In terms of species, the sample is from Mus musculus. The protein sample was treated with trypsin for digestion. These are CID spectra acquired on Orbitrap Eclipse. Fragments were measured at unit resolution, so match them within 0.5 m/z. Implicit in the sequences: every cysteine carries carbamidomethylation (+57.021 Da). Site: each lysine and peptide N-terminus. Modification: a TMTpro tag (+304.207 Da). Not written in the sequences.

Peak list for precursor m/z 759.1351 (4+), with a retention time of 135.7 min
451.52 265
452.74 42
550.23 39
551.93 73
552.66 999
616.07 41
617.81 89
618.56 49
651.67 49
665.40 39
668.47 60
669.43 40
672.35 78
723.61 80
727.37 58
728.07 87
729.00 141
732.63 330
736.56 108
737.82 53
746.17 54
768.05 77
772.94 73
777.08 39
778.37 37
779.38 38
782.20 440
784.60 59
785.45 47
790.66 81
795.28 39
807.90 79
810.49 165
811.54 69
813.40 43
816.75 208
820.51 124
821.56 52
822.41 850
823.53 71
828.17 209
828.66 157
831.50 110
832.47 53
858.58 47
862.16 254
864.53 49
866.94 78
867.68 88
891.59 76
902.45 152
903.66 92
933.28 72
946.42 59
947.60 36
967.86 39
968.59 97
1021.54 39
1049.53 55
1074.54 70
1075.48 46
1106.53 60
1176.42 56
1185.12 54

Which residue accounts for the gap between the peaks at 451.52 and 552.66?
Difference 101.14, in line with threonine (T) (residue mass 101.05).

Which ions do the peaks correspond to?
{"451.52": "y1", "552.66": "y2", "736.56": "y11^2", "668.47": "b3", "831.50": "b4", "1074.54": "b6", "732.63": "b9^2", "782.20": "b10^2", "810.49": "b11^2", "832.47": "b4 isotope", "1075.48": "b6 isotope"}

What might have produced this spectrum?
TDFYDQCNDVGLMAYLGTITK
How sure: 99%
Next best: none in contention

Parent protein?
COP9 signalosome complex subunit 6 (Cops6, O88545), residues 274 to 294.